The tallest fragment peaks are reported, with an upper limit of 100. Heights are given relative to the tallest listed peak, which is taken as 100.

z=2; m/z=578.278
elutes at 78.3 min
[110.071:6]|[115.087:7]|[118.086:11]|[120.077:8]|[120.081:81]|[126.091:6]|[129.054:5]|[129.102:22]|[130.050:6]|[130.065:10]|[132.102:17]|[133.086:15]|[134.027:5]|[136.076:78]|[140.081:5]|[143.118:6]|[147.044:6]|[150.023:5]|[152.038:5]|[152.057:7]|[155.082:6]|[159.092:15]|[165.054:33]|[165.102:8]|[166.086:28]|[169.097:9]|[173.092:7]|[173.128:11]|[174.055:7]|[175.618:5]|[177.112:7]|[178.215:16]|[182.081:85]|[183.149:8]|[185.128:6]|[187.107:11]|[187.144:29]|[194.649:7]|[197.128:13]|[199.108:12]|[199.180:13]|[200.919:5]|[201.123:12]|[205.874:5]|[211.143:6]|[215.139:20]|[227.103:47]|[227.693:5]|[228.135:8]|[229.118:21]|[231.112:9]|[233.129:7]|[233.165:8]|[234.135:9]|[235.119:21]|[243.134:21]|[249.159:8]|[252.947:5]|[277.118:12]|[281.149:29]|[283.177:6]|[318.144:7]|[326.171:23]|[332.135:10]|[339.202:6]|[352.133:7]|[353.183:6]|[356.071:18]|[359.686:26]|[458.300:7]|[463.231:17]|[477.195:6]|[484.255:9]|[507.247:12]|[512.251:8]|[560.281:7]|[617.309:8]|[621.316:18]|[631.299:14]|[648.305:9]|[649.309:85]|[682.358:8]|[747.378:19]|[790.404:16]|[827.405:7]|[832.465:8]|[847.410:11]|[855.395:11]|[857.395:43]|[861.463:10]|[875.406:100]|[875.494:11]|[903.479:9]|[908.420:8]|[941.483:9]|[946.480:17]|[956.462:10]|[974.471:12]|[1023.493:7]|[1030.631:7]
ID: HPDLWPEVY (0.99)
Mods: none
Formula: C56H74N12O15
Calculated monoisotopic mass: 1154.5397 Da
Explained intensity: 40%
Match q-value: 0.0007
From protein: Reelin (RELN, P78509)
Protein positions: 1813-1821
Taxon: Homo sapiens
Order not fixed by the main ion series: H1-P2, D3-L4, P6-E7
Interpreted peaks: 110.071 is imm(H); 136.076 is imm(Y); 159.092 is imm(W); 182.081 is y1; 235.119 is b2; 281.149 is y2; 326.171 is int(PDL); 332.135 is b3-18; 463.231 is b4; 507.247 is y4; 512.251 is int(PDLW); 621.316 is a5; 631.299 is b5-18; 649.309 is b5; 847.410 is a7; 857.395 is b7-18; 875.406 is b7; 946.480 is a8; 956.462 is b8-18; 974.471 is b8

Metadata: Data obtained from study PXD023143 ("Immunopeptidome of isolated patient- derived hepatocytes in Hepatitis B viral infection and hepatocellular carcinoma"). Biological source: Homo sapiens. Experimental condition: extract: HLA-I bound peptides (immunoprecipitation). No protease digestion was performed before the peptides were measured. The measurements used Orbitrap Fusion Lumos as the mass spectrometer and HCD for fragmentation.